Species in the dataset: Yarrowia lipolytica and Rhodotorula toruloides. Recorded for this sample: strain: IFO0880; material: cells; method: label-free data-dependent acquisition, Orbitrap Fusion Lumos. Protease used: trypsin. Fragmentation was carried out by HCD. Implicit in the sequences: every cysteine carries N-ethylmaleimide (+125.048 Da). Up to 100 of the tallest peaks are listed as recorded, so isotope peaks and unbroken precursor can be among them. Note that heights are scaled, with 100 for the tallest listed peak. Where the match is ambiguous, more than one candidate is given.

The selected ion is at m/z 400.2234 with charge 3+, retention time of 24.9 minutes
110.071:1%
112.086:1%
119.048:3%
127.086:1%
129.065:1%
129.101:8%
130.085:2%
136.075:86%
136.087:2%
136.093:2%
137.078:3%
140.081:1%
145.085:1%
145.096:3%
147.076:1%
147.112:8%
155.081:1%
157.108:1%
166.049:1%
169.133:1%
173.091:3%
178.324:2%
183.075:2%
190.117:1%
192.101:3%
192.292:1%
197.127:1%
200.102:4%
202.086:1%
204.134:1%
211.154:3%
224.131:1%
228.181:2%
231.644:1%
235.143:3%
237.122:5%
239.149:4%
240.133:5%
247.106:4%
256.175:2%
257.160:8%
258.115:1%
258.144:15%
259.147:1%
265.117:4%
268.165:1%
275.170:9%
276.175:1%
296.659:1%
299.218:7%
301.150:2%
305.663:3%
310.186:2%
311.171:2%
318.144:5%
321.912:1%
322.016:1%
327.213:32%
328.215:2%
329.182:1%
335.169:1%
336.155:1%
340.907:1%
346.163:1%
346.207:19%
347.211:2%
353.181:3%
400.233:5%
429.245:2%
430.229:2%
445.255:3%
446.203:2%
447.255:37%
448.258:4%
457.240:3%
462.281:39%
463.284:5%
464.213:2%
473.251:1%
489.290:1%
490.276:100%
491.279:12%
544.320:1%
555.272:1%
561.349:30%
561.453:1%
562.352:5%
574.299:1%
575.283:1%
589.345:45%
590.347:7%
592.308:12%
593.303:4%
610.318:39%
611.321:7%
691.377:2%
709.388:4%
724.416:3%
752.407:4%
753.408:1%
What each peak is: 147.11 y1, 275.17 y2, 346.21 y3, 447.26 y4, 224.13 y4^2+, 610.32 y5, 305.66 y5^2+, 709.39 y6, 256.18 b2, 327.21 b3, 490.28 b4, 589.35 b5, 752.41 b6, 129.10 y1-H2O, 130.09 y1-NH3, 257.16 y2-H2O, 258.14 y2-NH3, 329.18 y3-NH3, 429.25 y4-H2O, 430.23 y4-NH3, 592.31 y5-H2O, 296.66 y5-H2O^2+, 691.38 y6-H2O, 239.15 b2-NH3, 310.19 b3-NH3, 473.25 b4-NH3, 228.18 a2, 299.22 a3, 462.28 a4, 561.35 a5, 724.42 a6, 145.10 int TA-CO, 155.08 int TA-H2O, 173.09 int TA, 200.10 int AQ, 237.12 int YT-CO, 247.11 int YT-H2O, 265.12 int YT, 301.15 int TAQ, 318.14 int YTA-H2O, 336.16 int YTA, 464.21 int YTAQ, 112.09 immonium R-NH3, 136.08 immonium Y, 137.08 immonium Y iso1, 259.15 y2-NH3 iso1, 276.18 y2 iso1, 328.22 b3 iso1, 347.21 y3 iso1, 448.26 y4 iso1, 463.28 a4 iso1, 491.28 b4 iso1, 562.35 a5 iso1, 590.35 b5 iso1, 611.32 y5 iso1, 753.41 b6 iso1
ID: RVAYVYTAQK (confident)
Mods: none
Chemical formula: C55H87N15O15
Theoretical neutral mass: 1197.6506 Da
Error: -1.9 ppm
Intensity explained: 90%
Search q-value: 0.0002
Precursor neutral mass: 1197.648 Da
Residues the ladder does not order: R1-V2